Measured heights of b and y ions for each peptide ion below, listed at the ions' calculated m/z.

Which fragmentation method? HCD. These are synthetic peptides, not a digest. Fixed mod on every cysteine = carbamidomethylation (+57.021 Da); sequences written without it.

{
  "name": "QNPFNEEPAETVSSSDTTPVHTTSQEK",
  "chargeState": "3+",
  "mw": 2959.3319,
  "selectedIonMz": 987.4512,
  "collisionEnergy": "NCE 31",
  "m_z": [147.113,243.109,276.155,340.162,404.214,415.704,487.230,491.246,513.764,564.288,592.294,601.273,672.326,693.341,715.842,730.315,759.358,802.874,830.400,852.408,859.358,902.932,1002.971,1026.521,1051.498,1116.019,1127.569,1180.540,1228.617,1237.562,1311.096,1343.644,1356.607,1359.622,1416.644,1430.676,1517.708,1604.740,1703.808,1933.899],
  "rel_int": [160,558,134,95,36,105,65,81,63,107,180,27,50,162,115,70,251,76,196,38,74,113,71,706,999,70,131,133,312,140,88,133,8,240,70,154,184,275,23,53],
  "ion": ["y1","b2","y2","b3","y3","y7^2","b4","y4","y9^2","y10^2","y5","b5","y12^2","y6","y13^2","b6","y14^2","y15^2","y7","y16^2","b7","y17^2","y19^2","y9","y20^2","y21^2","y10","y22^2","y11","y23^2","y24^2","y12","b12","y25^2","y26^2","y13","y14","y15","y16","y18"]
}

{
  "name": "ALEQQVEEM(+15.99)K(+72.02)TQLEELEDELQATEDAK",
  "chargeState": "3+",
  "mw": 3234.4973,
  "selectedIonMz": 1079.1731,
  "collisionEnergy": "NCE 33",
  "m_z": [147.113,185.128,218.150,314.171,333.177,442.230,462.219,563.267,570.288,634.304,669.357,762.363,875.447,927.442,1004.490,1119.516,1248.559,1361.643,1619.728],
  "rel_int": [642,527,565,246,671,365,429,772,405,999,553,219,470,250,396,405,575,406,243],
  "ion": ["y1","b2","y2","b3","y3","b4","y4","y5","b5","y6","b6","y7","y8","b8","y9","y10","y11","y12","y14"]
}

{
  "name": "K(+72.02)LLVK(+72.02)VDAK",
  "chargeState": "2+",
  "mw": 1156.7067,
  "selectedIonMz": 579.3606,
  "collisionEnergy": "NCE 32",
  "m_z": [147.113,216.626,218.150,314.207,333.177,413.276,422.761,427.292,432.245,526.360,632.361,726.476,731.430,825.544,844.514,940.571,957.598],
  "rel_int": [598,2,272,542,115,138,16,456,128,70,484,9,534,14,999,25,238],
  "ion": ["y1","y4^2","y2","b2","y3","b6^2","y7^2","b3","y4","b4","y5","b5","y6","b6","y7","b7","y8"]
}

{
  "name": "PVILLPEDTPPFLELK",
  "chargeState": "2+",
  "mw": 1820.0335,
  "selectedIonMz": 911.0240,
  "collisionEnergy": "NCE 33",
  "m_z": [147.113,197.128,260.197,310.213,389.239,423.297,502.324,536.381,633.433,643.337,649.392,699.879,746.445,843.497,944.545,978.551,1059.572,1075.603,1188.615,1285.667,1319.725,1398.751,1511.836,1624.920],
  "rel_int": [27,625,27,953,12,668,33,88,7,46,8,7,68,546,203,8,71,3,43,999,3,144,69,20],
  "ion": ["y1","b2","y2","b3","y3","b4","y4","b5","b6","y11^2","y5","y12^2","y6","y7","y8","b9","y9","b10","y10","y11","b12","y12","y13","y14"]
}

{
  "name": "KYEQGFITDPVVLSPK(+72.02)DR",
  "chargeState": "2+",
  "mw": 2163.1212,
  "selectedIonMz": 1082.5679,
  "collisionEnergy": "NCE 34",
  "m_z": [175.119,292.166,421.208,587.315,674.347,753.357,787.431,866.441,886.499,967.488,1082.515,1082.620,1197.647,1298.695,1411.779,1558.848,1615.869,1743.928,1872.970],
  "rel_int": [144,29,37,87,102,42,74,35,43,25,49,999,83,165,86,20,71,21,20],
  "ion": ["y1","b2","b3","y4","y5","b6","y6","b7","y7","b8","b9","y9","y10","y11","y12","y13","y14","y15","y16"]
}

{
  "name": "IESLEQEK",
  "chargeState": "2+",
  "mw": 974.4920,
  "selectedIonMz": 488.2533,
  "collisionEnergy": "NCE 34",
  "m_z": [147.113,243.134,276.155,330.166,404.214,533.257,646.341,733.373,862.415],
  "rel_int": [491,400,230,344,135,208,126,999,486],
  "ion": ["y1","b2","y2","b3","y3","y4","y5","y6","y7"]
}

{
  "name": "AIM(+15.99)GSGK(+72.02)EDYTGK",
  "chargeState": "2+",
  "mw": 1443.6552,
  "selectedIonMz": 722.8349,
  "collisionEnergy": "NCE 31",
  "m_z": [147.113,185.128,204.134,305.182,332.164,389.185,431.702,468.245,476.217,485.230,557.257,583.272,630.774,649.782,687.316,712.315,862.398,912.431,969.452,977.424,1056.484,1113.506,1260.541],
  "rel_int": [273,606,502,442,367,51,58,227,41,53,63,113,184,23,20,285,35,47,486,38,242,999,407],
  "ion": ["y1","b2","y2","y3","b3","b4","b8^2","y4","b5","y8^2","y10^2","y5","y11^2","b12^2","y12^2","y6","b8","y7","y8","b9","y9","y10","y11"]
}

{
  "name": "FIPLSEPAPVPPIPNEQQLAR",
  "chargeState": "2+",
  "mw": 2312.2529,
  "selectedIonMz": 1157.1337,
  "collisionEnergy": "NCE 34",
  "m_z": [175.119,246.156,261.160,358.213,615.357,631.846,687.371,858.443,955.496,1165.632,1262.685,1361.754,1458.806,1529.844,1626.896,1755.939,1842.971],
  "rel_int": [95,25,58,37,54,410,21,27,311,103,999,40,404,49,527,40,31],
  "ion": ["y1","y2","b2","b3","y5","y11^2","b6","y7","y8","y10","y11","y12","y13","y14","y15","y16","y17"]
}

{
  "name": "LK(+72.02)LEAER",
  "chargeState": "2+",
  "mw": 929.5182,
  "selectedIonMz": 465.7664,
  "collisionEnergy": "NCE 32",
  "m_z": [175.119,304.162,314.207,375.199,409.224,427.292,504.241,556.334,617.325,627.371,756.414,817.441],
  "rel_int": [147,20,287,145,119,46,252,6,999,6,3,414],
  "ion": ["y1","y2","b2","y3","y6^2","b3","y4","b4","y5","b5","b6","y6"]
}

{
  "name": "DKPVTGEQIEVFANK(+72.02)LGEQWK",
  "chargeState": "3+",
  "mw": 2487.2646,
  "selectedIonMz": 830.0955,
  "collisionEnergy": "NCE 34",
  "m_z": [147.113,244.129,324.161,333.192,428.214,590.293,647.315,760.399,855.421,960.515,1074.552,1074.558,1097.547,1145.595,1196.616,1292.663],
  "rel_int": [959,501,156,239,218,170,999,685,464,444,535,535,566,236,334,288],
  "ion": ["y1","b2","y5^2","y2","b8^2","y4","y5","y6","b8","y7","y18^2","y8","b10","y9","b11","y10"]
}

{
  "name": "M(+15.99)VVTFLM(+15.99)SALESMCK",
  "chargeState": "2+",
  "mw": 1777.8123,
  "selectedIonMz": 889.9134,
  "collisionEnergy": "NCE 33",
  "m_z": [147.113,247.111,346.180,447.227],
  "rel_int": [349,999,520,130],
  "ion": ["y1","b2","b3","b4"]
}

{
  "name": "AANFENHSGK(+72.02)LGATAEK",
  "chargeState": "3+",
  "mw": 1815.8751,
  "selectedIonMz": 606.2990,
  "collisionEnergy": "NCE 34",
  "m_z": [143.081,147.113,257.124,276.155,345.195,347.193,404.193,448.240,519.277,533.235,576.299,585.809,642.831,689.383,707.352,780.886,837.908,873.426,889.499,928.391,946.520,1033.552,1128.507,1170.611,1284.654,1413.697],
  "rel_int": [575,341,300,247,20,267,30,307,152,22,999,244,221,436,225,343,424,126,52,118,376,544,49,155,103,30],
  "ion": ["b2","y1","b3","y2","y7^2","y3","b4","y4","y5","b5","y6","y11^2","y12^2","y7","y13^2","y14^2","y15^2","y16^2","y8","b9","y9","y10","b10","y11","y12","y13"]
}